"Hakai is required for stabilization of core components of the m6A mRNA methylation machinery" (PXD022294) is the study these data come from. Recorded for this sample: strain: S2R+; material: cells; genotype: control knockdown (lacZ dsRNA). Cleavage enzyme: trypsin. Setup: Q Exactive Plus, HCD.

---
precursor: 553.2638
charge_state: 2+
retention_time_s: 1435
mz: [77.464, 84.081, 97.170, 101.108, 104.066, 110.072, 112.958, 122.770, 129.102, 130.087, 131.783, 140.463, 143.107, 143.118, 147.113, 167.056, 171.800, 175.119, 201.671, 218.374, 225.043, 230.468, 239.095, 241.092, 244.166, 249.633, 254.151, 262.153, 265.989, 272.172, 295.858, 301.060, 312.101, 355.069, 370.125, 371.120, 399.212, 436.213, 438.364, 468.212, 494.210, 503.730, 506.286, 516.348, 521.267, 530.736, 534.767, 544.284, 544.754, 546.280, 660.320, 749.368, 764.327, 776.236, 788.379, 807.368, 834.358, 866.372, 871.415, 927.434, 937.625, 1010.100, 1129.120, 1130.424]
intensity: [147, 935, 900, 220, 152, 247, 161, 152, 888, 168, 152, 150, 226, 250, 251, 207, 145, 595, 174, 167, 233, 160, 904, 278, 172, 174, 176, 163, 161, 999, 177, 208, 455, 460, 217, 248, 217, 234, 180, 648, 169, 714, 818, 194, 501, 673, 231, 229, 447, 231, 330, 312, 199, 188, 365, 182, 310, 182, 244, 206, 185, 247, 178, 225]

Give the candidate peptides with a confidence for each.
- VAM[+15.9949]QNFSHR: 90%
- C[+125.0477]KNEPHPR: 5%

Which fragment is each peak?
110.072,imm. H
143.118,a2
175.119,y1
254.151,b3-64
399.212,y3
436.213,y7-64^2
468.212,y7^2
503.730,y8^2
521.267,p-64^2
544.754,p-17^2
546.280,y4
660.320,y5
788.379,y6
871.415,y7-64

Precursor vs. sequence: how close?
Calculated m/z 553.2640 implies an error of -0.4 ppm.

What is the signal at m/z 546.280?
The peak at m/z 546.280 is the ion y4, which here means the last 4 residues (FSHR), charge 1+.

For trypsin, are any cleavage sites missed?
No, none.